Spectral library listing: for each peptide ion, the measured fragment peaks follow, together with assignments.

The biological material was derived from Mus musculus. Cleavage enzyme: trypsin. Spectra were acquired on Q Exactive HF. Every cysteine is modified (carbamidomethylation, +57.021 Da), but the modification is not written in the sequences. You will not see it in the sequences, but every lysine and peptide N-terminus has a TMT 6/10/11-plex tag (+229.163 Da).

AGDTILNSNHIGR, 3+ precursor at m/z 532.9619
'101.072','5';'102.056','4';'110.072','43' (H immonium);'116.071','5';'136.076','4';'158.093','8' (y1-NH3+);
'175.119','29' (y1+);'209.129','4';'214.155','4';'215.114','4' (y2-NH3+);'218.057','4';'223.156','5' (int(HI-CO));
'230.171','33' (intact tag);'232.141','20' (y2+);'235.083','4';'241.646','5' (y4++);'251.151','8' (int(HI));'252.109','7' (int(NH));
'264.653','4';'273.213','5' (a1+);'281.641','4';'301.208','11' (b1+);'321.131','4' (int(SNH-H2O));'322.114','4';
'339.142','7' (int(SNH));'345.225','19' (y3+);'358.229','7' (b2+);'376.276','14';'401.271','4';'411.188','4';
'425.190','5';'436.156','6';'453.184','8' (int(NSNH));'472.253','3';'473.257','100' (b3+);'473.290','4';
'482.284','12' (y4+);'489.287','7';'490.320','4';'521.247','3';'530.278','13';'530.317','4';
'538.275','4';'546.309','16' (a4+);'556.293','15' (b4-H2O+);'566.268','6';'574.305','91' (b4+);'579.300','4' (y5-NH3+);
'588.356','3';'589.322','4';'596.326','8' (y5+);'659.394','22' (a5+);'669.377','4' (b5-H2O+);'683.360','16' (y6+);
'687.389','33' (b5+);'716.413','4';'717.418','4';'780.376','8' (y7-NH3+);'797.404','22' (y7+);'800.473','7' (b6+);
'863.377','7';'893.460','6' (y8-NH3+);'910.487','13' (y8+);'1043.499','12'
Probability: 99%

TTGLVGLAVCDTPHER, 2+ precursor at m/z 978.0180
'110.072','20' (H immonium);'112.088','5' (R-NH3 immonium);'158.093','5' (y1-NH3+);'166.061','7';'173.150','10';'175.119','49' (y1+);
'175.157','8';'176.160','12';'186.153','7';'188.160','11';'207.125','11' (int(PH-CO));'230.170','89' (intact tag);
'235.119','39' (int(PH));'242.150','5' (int(GLA));'267.109','11' (int(HE));'276.065','5' (int(CD));'287.192','11';'303.223','24' (a1+);
'304.162','9' (y2+);'318.157','5';'331.218','34' (b1+);'364.161','8' (int(PHE));'376.276','8';'381.189','11';
'388.240','7';'404.271','8' (a2+);'424.194','18' (y3-NH3+);'432.266','18' (b2+);'441.221','5' (y3+);'445.261','7';
'461.292','6' (a3+);'471.276','5' (b3-H2O+);'478.241','6';'489.288','55' (b3+);'521.247','21' (y4-NH3+);'538.274','35' (y4+);
'574.377','42' (a4+);'578.269','5';'595.296','49';'602.372','69' (b4+);'621.310','9' (y5-H2O+);'622.297','6' (y5-NH3+);
'639.322','100' (y5+);'643.397','5';'673.446','10' (a5+);'701.441','31' (b5+);'754.348','5' (y6+);'758.462','39' (b6+);
'843.554','7' (a7+);'871.547','24' (b7+);'914.376','5' (y7+);'942.584','22' (b8+);'1013.451','5' (y8+);'1041.654','8' (b9+);
'1084.485','10' (y9+);'1254.590','18' (y11+);'1316.711','11' (b11+);'1353.660','9' (y12+);'1354.662','9' (y12+ isotope);'1523.765','5' (y14+);
'1624.820','5' (y15+);'1625.819','7' (y15+ isotope);'1797.899','8';'1798.904','10'
Probability: 99%

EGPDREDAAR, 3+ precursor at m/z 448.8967
'101.071','6';'102.056','19' (E immonium);'110.072','34';'112.087','28' (R-NH3 immonium);'113.071','5';'114.067','4';
'115.087','21' (int(AA-CO));'116.071','18';'136.076','5';'143.082','5' (int(AA));'155.082','10' (int(GP));'157.109','4' (y1-H2O+);
'158.093','34' (y1-NH3+);'167.055','5';'172.061','5';'175.119','100' (y1+);'176.160','5';'187.071','5' (int(DA));
'188.160','4';'213.087','5' (int(PD));'229.130','9' (y2-NH3+);'230.170','54' (intact tag);'246.156','10' (y2+);'248.181','6';
'257.171','6';'270.109','6' (int(GPD));'300.167','5' (y3-NH3+);'301.207','6';'317.193','52' (y3+);'329.193','6';
'331.218','12' (a1+);'350.673','5' (y6-NH3++);'352.162','5';'358.697','5';'359.186','19' (y6++);'359.213','24' (b1+);
'361.027','8';'363.024','16';'376.276','27';'401.179','8' (int(DRE));'405.274','11';'416.235','52' (b2+);
'417.209','5';'432.220','22' (y4+);'434.730','5';'478.755','6';'485.224','6' (y9-NH3++);'493.736','17' (y9++);
'513.335','8';'514.747','52' (b7++);'543.255','10' (y5-H2O+);'550.266','9' (b8++);'561.263','19' (y5+);'571.785','4';
'594.277','5';'594.778','7';'628.316','25' (b4+);'645.344','10';'670.280','11';'700.339','5' (y6-NH3+);
'767.387','4' (b5-NH3+);'815.367','6' (y7-NH3+);'873.371','4';'969.435','5' (y9-NH3+)
Probability: 99%

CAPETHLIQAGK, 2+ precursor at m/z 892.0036
'110.072','23' (H immonium);'173.150','7';'175.119','5';'175.156','6';'176.160','9';'186.153','5';
'188.160','10';'230.170','100' (intact tag);'239.114','8' (int(TH));'251.150','7' (int(HL));'299.192','5';'352.199','6' (int(THL));
'362.206','33' (a1+);'370.230','6';'376.276','27' (y1+);'390.201','82' (b1+);'416.263','6';'433.244','26' (a2+);
'433.297','34' (y2+);'437.215','4';'437.270','5';'449.227','6';'454.219','5' (b6-H2O++);'458.281','5';
'461.238','49' (b2+);'463.225','12' (b6++);'465.211','9' (int(PETH));'504.335','38' (y3+);'519.766','5' (b7++);'550.299','8';
'578.294','16' (int(PETHL));'614.381','6' (y4-H2O+);'615.367','13' (y4-NH3+);'621.338','4';'632.394','40' (y4+);'649.331','6';
'659.340','10' (a4+);'687.335','25' (b4+);'691.379','4' (int(PETHLI));'721.372','4';'744.350','6';'745.478','38' (y5+);
'749.369','8';'760.388','8' (a5+);'770.376','8' (b5-H2O+);'788.382','31' (b5+);'819.436','4';'820.406','4';
'858.564','21' (y6+);'873.537','19';'881.406','6';'897.447','18' (a6+);'907.431','5' (b6-H2O+);'925.442','45' (b6+);
'995.624','12' (y7+);'1010.530','8' (a7+);'1038.526','25' (b7+);'1096.671','8' (y8+);'1151.610','13' (b8+);'1168.638','4';
'1279.667','8' (b9+);'1322.766','11' (y10+);'1624.866','5';'1625.868','9'
Probability: 99%

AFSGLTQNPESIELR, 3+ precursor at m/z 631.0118
'101.072','13' (Q immonium);'102.056','6' (E immonium);'110.072','6';'119.082','7';'120.081','9' (F immonium);'124.087','6';
'141.103','5';'149.024','7';'158.093','8' (y1-NH3+);'159.092','8';'169.134','10';'175.119','32' (y1+);
'181.026','13';'181.061','6';'195.077','5';'197.129','8';'199.108','12' (int(PE-CO));'212.103','5' (int(NP));
'226.083','7';'227.103','12' (int(PE));'230.113','6' (int(TQ));'230.171','37' (intact tag);'267.087','13';'271.177','7' (y2-NH3+);
'273.213','9' (a1+);'288.204','32' (y2+);'296.125','6' (int(PES-H2O));'301.208','21' (b1+);'314.135','10' (int(PES));'376.276','23';
'403.243','6';'403.734','5';'416.942','5';'417.246','10' (y3+);'419.725','7';'420.281','5' (a2+);
'422.944','5';'448.277','16' (b2+);'458.283','6';'489.361','8';'505.321','8';'507.315','5' (a3+);
'517.300','6' (b3-H2O+);'530.329','5' (y4+);'535.309','23' (b3+);'564.335','8' (a4+);'574.318','8' (b4-H2O+);'577.864','10';
'587.430','6';'592.330','100' (b4+);'595.342','6';'604.388','13';'617.363','32' (y5+);'677.419','30' (a5+);
'705.414','41' (b5+);'728.395','7' (y6-H2O+);'746.405','15' (y6+);'788.452','14' (b6-H2O+);'800.509','9';'806.463','11' (b6+);
'843.458','56' (y7+);'934.520','5' (b7+);'940.476','6' (y8-NH3+);'957.502','9' (y8+)
Probability: 99%